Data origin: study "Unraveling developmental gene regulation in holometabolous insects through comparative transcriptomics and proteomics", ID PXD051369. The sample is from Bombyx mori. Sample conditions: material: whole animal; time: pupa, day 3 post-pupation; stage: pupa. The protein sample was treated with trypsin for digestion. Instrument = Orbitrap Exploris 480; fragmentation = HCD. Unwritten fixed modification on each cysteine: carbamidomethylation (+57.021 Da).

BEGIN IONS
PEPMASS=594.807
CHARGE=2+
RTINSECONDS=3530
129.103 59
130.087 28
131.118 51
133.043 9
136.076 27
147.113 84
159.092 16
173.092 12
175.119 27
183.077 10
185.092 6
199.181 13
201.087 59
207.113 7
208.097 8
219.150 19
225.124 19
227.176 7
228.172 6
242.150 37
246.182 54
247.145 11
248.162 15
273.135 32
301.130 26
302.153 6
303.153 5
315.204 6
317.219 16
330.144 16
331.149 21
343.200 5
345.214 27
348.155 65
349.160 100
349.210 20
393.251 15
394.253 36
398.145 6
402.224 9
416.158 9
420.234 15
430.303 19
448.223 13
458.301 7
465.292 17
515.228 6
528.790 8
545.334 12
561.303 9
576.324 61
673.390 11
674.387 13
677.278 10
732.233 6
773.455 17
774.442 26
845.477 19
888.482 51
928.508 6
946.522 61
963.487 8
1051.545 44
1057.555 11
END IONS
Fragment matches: imm. Y at 136.08; y1 at 175.12; a2 at 273.14; b2 at 301.13; y3-NH3 at 330.14; b3-H2O at 398.15; b3 at 416.16; b4 at 515.23; y5 at 561.30; y6 at 674.39; y7 at 773.46; y8 at 888.48; y9 at 1051.55
Peptide: HYDVITLGDR
How sure: secure, 99%
Modifications: none; Calculated mass: 1187.5935 Da; Backbone bonds with an ion: 6 of 9; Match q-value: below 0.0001; Neutral mass: 1187.599 Da; Order not fixed by the main ion series: T6-D9
Likely also present: LQTATQDLGLK, charge 2, m/z 594.34; its peaks: y1 at 147.11; b2 at 242.15; y3 at 317.22; b3 at 343.20; y4 at 430.30; y5 at 545.33; y6 at 673.39; y7 at 774.44; y8 at 845.48; y9 at 946.52